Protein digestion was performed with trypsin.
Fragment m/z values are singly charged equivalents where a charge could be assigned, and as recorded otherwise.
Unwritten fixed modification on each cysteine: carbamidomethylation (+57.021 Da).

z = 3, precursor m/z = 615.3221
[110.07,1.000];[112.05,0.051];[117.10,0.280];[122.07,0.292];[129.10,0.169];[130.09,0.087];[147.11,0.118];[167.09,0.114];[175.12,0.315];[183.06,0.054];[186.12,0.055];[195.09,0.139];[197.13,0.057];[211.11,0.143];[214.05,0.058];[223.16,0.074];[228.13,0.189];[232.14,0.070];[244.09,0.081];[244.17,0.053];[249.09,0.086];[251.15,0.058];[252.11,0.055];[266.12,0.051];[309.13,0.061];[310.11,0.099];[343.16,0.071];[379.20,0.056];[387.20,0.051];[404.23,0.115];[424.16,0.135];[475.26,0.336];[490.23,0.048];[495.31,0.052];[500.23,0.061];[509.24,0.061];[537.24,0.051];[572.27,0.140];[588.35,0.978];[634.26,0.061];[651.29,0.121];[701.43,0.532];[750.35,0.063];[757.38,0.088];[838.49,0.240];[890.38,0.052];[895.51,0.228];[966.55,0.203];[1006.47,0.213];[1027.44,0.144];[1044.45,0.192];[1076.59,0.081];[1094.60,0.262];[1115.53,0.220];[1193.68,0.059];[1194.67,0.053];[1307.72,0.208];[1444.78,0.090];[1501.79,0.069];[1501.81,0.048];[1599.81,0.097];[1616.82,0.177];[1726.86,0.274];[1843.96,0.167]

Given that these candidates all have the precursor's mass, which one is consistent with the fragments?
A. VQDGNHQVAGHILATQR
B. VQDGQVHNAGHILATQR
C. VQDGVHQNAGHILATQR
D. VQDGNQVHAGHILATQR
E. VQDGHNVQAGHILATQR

E, VQDGHNVQAGHILATQR.

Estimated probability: 99%
Fragment assignments: 175.12 = y1 | 404.23 = y3 | 475.26 = y4 | 588.35 = y5 | 701.43 = y6 | 838.49 = y7 | 895.51 = y8 | 966.55 = y9 | 1094.60 = y10 | 1193.68 = y11 | 1307.72 = y12 | 1444.78 = y13 | 1501.79 = y14 | 1616.82 = y15 | 228.13 = b2 | 343.16 = b3 | 537.24 = b5 | 651.29 = b6 | 750.35 = b7 | 1006.47 = b10 | 572.27 = b11(2+) | 387.20 = y3-NH3 | 1076.59 = y10-H2O | 1599.81 = y15-NH3 | 1726.86 = y16-H2O | 211.11 = b2-NH3 | 634.26 = b6-NH3 | 509.24 = a5 | 1843.96 = precursor | 167.09 = int. GH-CO | 195.09 = int. GH | 223.16 = int. HI-CO | 244.09 = int. QD | 251.15 = int. HI | 252.11 = int. HN | 309.13 = int. GHN | 310.11 = int. DGH | 424.16 = int. DGHN | 110.07 = H immonium